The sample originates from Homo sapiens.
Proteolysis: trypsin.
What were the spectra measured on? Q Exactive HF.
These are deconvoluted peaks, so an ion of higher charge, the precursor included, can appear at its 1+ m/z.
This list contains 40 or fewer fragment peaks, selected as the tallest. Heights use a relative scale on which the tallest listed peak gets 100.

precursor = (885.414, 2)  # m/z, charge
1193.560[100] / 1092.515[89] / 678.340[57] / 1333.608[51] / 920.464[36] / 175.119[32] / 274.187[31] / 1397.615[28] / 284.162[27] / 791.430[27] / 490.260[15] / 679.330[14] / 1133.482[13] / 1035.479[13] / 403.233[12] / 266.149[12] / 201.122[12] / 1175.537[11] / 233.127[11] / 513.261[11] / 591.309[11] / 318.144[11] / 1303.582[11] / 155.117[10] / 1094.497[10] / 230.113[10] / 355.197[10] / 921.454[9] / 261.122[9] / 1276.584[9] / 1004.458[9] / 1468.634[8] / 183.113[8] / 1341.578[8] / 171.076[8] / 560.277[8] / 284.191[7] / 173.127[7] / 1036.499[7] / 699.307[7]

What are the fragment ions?
y_1 175.119, y_2 274.187, y_3 403.233, y_4 490.260, y_5 591.309, y_6 678.340, y_7 791.430, y_8 920.464, y_9 1035.479, y_10 1092.515, y_11 1193.560, y_13 1397.615, y_13^2+ 699.307, b_2 201.122, y_11-18 1175.537, b_2-18 183.113, b_3-18 284.162, b_4-18 355.197, a_2 173.127, int(TAG) 230.113

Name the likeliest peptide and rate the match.
LSTAGM[Oxidation]TGDELSTSEVR
Confidence: high

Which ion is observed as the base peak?
m/z 1193.560 is y_11: the last 11 residues (TGDELSTSEVR), charge 1+.

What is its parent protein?
Protein AHNAK2 (AHNAK2, Q8IVF2), residues 5282 to 5298.